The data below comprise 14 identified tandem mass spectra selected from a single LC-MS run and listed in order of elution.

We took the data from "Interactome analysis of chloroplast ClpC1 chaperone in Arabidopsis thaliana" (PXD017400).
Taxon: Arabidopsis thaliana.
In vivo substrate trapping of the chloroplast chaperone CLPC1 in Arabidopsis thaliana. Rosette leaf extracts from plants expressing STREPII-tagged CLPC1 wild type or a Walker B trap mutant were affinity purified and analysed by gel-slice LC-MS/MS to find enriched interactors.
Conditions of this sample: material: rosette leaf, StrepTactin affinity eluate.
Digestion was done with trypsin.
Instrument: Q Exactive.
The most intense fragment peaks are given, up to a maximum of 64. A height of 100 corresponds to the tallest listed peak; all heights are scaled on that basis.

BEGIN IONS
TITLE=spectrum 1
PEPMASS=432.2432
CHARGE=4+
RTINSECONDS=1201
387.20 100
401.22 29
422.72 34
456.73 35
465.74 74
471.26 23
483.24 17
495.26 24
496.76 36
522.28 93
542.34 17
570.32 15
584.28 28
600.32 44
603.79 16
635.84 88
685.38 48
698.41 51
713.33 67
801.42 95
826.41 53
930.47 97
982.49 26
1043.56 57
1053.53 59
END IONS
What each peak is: y7 801.42; y7++ 401.22; y8 +E 930.47; y8++ 465.74; y9 +L 1043.56; y9++ 522.28; y11++ +GV 600.32; y12++ +A 635.84; y13++ +V 685.38; y8-H2O++ 456.73
Candidate peptides: {"IDKVAGVLETNRPDAK": "highly likely, 90%"}
Precursor mass error: +0.9 ppm
Explained intensity: 54%
Organism: Arabidopsis thaliana

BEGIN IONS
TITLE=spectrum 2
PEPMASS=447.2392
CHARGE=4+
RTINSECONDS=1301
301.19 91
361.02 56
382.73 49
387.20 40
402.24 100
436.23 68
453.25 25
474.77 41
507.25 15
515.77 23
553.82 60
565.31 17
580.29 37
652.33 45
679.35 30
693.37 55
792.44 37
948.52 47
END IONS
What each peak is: y3 +GPK 301.19; y4 +T 402.24; y6 +YS 652.33; b6 693.37; b7 +V 792.44; b9 +VG 948.52; b9++ 474.77
Candidate peptides: {"INAKEHVVGWYSTGPK": "highly likely, 90%"}
Precursor mass error: +3.8 ppm
Explained intensity: 50%

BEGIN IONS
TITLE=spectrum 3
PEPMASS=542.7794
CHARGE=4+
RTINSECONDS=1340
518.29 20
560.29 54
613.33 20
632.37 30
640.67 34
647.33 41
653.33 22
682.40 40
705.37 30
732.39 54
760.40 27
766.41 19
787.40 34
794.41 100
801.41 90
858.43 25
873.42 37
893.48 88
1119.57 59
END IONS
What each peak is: y4 518.29; y5 +E 647.33; y6 +F 794.41; y7 +V 893.48; y9 +PE 1119.57; y9++ 560.29; y16+++ 640.67; y13-NH3++ 801.41
Candidate peptides: {"TFSTIKEQNPEVFENKEK": "highly likely, 90%"}
Precursor mass error: +4.0 ppm
Explained intensity: 59%

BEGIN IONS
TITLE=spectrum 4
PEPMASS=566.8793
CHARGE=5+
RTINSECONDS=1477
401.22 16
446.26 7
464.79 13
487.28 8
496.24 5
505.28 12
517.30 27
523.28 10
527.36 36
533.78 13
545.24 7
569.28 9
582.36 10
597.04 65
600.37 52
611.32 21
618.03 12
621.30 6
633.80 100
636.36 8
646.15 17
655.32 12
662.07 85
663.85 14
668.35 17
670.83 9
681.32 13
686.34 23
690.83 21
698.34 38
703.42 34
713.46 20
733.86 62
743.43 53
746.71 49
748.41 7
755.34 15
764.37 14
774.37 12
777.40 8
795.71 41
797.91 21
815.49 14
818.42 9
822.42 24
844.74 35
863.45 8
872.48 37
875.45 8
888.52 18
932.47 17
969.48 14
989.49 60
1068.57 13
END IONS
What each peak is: y5 527.36; y7 +SE 743.43; y8 +E 872.48; y10++ +GH 533.78; y13++ +EAE 698.34; y14++ +A 733.86; y15++ +K 797.91; y20+++ 746.71; y21+++ +M(+15.99) 795.71; y22+++ +F 844.74; b13-NH3++ 774.37
Candidate peptides: {"ANLFM(+15.99)KEQEEKAEAEGHESEPIGLK": "highly likely, 90%"}
Precursor mass error: +3.9 ppm
Explained intensity: 31%

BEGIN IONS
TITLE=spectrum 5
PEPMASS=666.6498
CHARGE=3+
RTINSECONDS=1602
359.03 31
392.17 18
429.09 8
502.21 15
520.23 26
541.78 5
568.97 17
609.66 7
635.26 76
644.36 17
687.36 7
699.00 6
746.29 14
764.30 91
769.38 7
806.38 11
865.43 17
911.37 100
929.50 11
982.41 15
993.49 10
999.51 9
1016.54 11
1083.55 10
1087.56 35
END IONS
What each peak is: y3 +C(+57.02)GR 392.17; y4 +Q 520.23; y5 +D 635.26; y6 +E 764.30; y7 +F 911.37; y8 +A 982.41; b6 644.36; b9 +LGD 929.50; b10 +S 1016.54; b11 +A 1087.56; y6-H2O 746.29; b10-NH3 999.51
Candidate peptides: {"SKVISELGDSAFEDQC(+57.02)GR": "highly likely, 90%"}
Precursor mass error: +5.8 ppm
Explained intensity: 74%

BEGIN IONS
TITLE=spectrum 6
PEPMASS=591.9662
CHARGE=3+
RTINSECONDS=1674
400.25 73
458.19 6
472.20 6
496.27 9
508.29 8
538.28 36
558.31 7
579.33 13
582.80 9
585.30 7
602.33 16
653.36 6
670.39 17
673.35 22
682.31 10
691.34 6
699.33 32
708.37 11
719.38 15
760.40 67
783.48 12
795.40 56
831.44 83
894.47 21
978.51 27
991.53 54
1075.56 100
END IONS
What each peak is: y5 602.33; y7 +SA 760.40; y8 +A 831.44; y9 +F 978.51; y10 +P 1075.56; y10++ 538.28; b4 472.20; b6 +LN 699.33; b6-NH3 682.31; internal DDLN 458.19
Candidate peptides: {"LQDDLNPFASASDPKR": "highly likely, 90%"}
Precursor mass error: +4.2 ppm
Explained intensity: 52%
Another precursor seems to contribute: ATGKIAQIPVSEAYLGR (3+, m/z 592.00): y4 508.29; y5 579.33; y6 708.37; b8 783.48; y8 894.47; y9 991.53

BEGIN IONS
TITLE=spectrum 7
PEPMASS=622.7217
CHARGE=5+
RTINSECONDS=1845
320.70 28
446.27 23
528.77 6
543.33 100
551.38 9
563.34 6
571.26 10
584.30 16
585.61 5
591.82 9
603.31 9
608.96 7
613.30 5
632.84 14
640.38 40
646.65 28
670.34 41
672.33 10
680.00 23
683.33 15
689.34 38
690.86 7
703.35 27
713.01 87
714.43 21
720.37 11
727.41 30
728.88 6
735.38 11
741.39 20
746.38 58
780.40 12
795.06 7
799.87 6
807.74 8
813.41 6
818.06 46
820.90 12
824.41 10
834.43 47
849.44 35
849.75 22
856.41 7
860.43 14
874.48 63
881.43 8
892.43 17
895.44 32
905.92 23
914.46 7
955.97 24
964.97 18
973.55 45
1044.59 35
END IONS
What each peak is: y4 446.27; y5 +P 543.33; y6 +P 640.38; y6++ 320.70; y7 +S 727.41; y8 +F 874.48; y9 +V 973.55; y10 +A 1044.59; y23+++ 849.75; y24+++ +H 895.44; b6 563.34; b18++ 964.97; b19+++ +H 689.34; b20+++ +A 713.01; b22+++ +VF 795.06; y12-H2O++ 632.84; b9-NH3 860.43; b17-NH3++ 905.92; b18-H2O++ 955.97
Candidate peptides: {"GAALLHQEGAREVYAC(+57.02)TTHAVFSPPAISR": "highly likely, 90%"}
Precursor mass error: +5.1 ppm
Explained intensity: 53%

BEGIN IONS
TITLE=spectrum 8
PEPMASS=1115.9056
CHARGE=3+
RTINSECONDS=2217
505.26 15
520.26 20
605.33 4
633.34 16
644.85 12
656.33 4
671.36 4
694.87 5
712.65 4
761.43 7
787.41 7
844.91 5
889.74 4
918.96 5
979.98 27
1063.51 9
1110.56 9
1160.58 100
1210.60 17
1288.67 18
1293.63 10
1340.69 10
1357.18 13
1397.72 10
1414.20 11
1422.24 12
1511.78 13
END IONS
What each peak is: y5 505.26; y12 1160.58; y13 +K 1288.67; y13++ 644.85; y16++ +ADV 787.41; y17++ +D 844.91; y22++ 1110.56; y26++ 1357.18; b6 633.34; b7 +K 761.43; b9++ +YD 520.26; b12 +STL 1340.69; b13 +G 1397.72; b18++ 979.98; b11-NH3 1210.60
Candidate peptides: {"(-17.03)-QASHLLKYDSTLGIFDADVKPSGETAISVDGK": "highly likely, 90%"}
Precursor mass error: +5.2 ppm
Explained intensity: 77%

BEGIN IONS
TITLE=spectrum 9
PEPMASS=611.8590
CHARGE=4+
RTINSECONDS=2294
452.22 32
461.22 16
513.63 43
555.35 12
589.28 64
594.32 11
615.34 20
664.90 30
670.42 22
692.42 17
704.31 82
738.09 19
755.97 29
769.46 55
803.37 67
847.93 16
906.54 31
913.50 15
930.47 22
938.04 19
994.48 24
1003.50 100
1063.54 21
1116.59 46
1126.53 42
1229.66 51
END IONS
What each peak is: y3 +YNR 452.22; y4 +H 589.28; y5 +D 704.31; y6 +V 803.37; y8 +SI 1003.50; y9 +L 1116.59; y10 +L 1229.66; y10++ 615.34; y13+++ +PLV 513.63; b6 670.42; b8 +VH 906.54; b14-H2O++ 755.97
Candidate peptides: {"TIEKVVVHPLVLLSIVDHYNR": "highly likely, 90%"}
Precursor mass error: +4.8 ppm
Explained intensity: 65%

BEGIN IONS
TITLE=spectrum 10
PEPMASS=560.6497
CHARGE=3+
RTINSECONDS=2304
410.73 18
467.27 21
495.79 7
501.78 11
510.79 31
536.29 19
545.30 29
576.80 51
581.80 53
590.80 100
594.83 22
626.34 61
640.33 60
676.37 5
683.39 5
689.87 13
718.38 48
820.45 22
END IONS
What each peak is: b6 683.39; b7 +H 820.45; b7++ 410.73; b8++ +L 467.27; b9++ +S 510.79; b10++ +C(+57.02) 590.80; b11++ +V 640.33; b12++ +V 689.87; b13++ +G 718.38; b9-H2O++ 501.78; b10-H2O++ 581.80
Candidate peptides: {"GLENRLHLSC(+57.02)VVGLL": "almost certain, 99%"}
Precursor mass error: +5.0 ppm
Explained intensity: 66%

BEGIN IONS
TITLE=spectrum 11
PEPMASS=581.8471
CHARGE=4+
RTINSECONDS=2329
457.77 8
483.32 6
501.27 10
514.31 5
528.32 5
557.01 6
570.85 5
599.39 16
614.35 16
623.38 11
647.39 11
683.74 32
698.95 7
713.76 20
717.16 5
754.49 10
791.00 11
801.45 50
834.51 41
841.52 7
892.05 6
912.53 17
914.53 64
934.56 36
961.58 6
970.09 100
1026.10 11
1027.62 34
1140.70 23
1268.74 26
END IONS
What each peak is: y6 599.39; y8 +SD 801.45; y9 +I 914.53; y9++ 457.77; y10 +I 1027.62; y10++ 514.31; y11 +L 1140.70; y11++ 570.85; y12 +Q 1268.74; y15++ +ALK 791.00; y16++ +S 834.51; y18++ +SL 934.56; y18+++ 623.38; y19++ +A 970.09; y19-NH3++ 961.58
Candidate peptides: {"SVAQASLSALKQLIISDKGLPGK": "highly likely, 90%"}
Precursor mass error: +5.1 ppm
Explained intensity: 72%

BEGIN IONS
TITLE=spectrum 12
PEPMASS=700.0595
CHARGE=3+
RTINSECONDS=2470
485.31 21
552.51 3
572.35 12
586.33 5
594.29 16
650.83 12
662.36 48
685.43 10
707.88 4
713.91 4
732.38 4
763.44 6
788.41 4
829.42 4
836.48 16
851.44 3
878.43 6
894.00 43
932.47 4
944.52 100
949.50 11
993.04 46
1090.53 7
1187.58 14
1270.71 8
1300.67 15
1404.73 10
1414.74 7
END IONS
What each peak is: y5 485.31; y6 +S 572.35; y7 +L 685.43; y15++ 836.48; y16++ +D 894.00; y17++ +T 944.52; y18++ +P 993.04; b11 1300.67; b11++ 650.83
Candidate peptides: {"IPTDFVRLDQDILSPLAGK": "highly likely, 90%"}
Precursor mass error: +4.6 ppm
Explained intensity: 62%

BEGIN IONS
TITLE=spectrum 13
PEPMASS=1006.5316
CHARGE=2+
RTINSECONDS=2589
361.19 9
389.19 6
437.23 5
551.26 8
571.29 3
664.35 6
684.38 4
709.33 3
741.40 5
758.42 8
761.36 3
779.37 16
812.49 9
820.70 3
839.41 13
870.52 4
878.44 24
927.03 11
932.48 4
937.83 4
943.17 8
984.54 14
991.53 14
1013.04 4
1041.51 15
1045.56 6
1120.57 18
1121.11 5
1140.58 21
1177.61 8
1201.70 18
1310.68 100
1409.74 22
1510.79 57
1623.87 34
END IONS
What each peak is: y3 +EGR 361.19; y7 839.41; y9 +TT 1041.51; y10 +V 1140.58; y12 +GI 1310.68; y13 +V 1409.74; y14 +T 1510.79; y15 +L 1623.87; b4 389.19; b7-H2O 684.38; b8-H2O 741.40
Candidate peptides: {"AM(+15.99)GILTVGIVTTPFSFEGR": "highly likely, 90%"}
Precursor mass error: +1.9 ppm
Explained intensity: 58%

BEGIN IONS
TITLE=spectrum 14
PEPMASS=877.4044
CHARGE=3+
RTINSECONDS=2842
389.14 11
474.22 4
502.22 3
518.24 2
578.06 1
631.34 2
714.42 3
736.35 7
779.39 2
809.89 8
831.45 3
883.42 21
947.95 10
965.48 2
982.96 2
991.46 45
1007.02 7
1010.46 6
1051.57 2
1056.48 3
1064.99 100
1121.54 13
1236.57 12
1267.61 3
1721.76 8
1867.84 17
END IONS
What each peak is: y10 1010.46; y12 +TR 1267.61; y14++ +GF 736.35; y15++ +F 809.89; y16++ +F 883.42; y17++ +E 947.95; y18++ +S 991.46; y19++ +F 1064.99; y20++ +I 1121.54; y22++ +DD 1236.57; b5 502.22; y18-NH3++ 982.96; y19-NH3++ 1056.48; a5 474.22
Candidate peptides: {"SADDIFSEFFGFTRPSFGTGSDSR": "highly likely, 90%"}
Precursor mass error: +7.3 ppm
Explained intensity: 79%